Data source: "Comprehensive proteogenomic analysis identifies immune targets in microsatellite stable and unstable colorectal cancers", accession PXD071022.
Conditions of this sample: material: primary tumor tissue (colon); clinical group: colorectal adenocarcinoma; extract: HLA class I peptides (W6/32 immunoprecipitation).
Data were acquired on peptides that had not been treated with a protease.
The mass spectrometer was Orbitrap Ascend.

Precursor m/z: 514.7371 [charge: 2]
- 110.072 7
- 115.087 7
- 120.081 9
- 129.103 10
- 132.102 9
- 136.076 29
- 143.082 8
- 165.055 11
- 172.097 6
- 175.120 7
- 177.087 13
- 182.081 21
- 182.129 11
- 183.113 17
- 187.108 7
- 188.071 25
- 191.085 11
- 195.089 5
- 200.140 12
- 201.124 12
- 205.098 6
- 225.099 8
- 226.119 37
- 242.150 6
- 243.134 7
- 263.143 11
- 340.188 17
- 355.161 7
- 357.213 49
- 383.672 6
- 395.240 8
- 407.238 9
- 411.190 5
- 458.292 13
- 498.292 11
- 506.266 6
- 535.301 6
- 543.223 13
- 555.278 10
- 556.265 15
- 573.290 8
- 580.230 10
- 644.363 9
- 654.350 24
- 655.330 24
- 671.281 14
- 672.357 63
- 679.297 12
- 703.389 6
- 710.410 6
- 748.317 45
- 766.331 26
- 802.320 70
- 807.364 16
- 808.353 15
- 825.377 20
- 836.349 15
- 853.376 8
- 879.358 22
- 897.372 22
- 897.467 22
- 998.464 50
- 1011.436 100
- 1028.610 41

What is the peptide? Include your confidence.
SHHSMVSML
Confidence: 0.99

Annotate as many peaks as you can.
110.072 is imm H, 132.102 is y1, 225.099 is b2, 263.143 is y2, 383.672 is b7²⁺, 580.230 is b5, 679.297 is b6, 748.317 is b7-H2O, 766.331 is b7, 879.358 is b8-H2O, 897.372 is b8

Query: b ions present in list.
b2, b5, b6, b7 and b8.

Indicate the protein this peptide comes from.
Ubiquitin-associated protein 2-like (UBAP2L, Q14157), residues 334 to 342.